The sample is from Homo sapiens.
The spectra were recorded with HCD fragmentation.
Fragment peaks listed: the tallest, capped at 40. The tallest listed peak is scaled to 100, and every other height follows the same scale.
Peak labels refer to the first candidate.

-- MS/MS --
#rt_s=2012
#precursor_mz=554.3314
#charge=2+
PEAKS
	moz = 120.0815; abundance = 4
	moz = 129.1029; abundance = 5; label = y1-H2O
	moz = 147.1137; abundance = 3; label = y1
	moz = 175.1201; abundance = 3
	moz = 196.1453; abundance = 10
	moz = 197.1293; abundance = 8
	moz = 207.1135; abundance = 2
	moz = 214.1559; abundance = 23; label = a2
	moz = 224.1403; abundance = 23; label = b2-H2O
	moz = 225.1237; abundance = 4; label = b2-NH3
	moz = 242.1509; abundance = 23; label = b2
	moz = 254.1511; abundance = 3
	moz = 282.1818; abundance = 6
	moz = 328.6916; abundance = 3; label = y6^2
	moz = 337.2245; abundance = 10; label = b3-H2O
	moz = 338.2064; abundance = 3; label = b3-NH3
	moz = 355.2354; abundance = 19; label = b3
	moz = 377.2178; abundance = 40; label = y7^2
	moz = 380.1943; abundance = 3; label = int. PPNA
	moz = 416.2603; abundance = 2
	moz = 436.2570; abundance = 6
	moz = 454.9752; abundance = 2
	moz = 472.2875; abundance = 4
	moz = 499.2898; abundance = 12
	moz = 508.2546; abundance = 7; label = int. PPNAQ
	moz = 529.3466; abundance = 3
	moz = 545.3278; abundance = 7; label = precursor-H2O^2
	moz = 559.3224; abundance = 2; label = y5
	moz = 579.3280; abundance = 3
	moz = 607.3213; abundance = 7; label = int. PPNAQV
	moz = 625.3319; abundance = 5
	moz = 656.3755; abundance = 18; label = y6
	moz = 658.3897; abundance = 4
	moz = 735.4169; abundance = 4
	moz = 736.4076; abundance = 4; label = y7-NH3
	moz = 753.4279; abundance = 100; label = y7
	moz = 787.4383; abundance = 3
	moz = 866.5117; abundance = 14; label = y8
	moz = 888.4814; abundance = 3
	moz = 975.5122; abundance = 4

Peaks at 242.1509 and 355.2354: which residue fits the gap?
gap=113.0845; residue=leucine or isoleucine (L/I); residue mass=113.0841

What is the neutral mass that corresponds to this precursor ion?
1106.648 Da, i.e. (m/z − 1.00728) × 2.

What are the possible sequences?
1. QLIPPNAQVK (0.99)

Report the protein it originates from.
Acylglycerol kinase, mitochondrial (AGK, Q53H12), residues 52 to 61.

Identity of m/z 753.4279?
That peak, m/z 753.4279, is y7: the last 7 residues (PPNAQVK), charge 1+.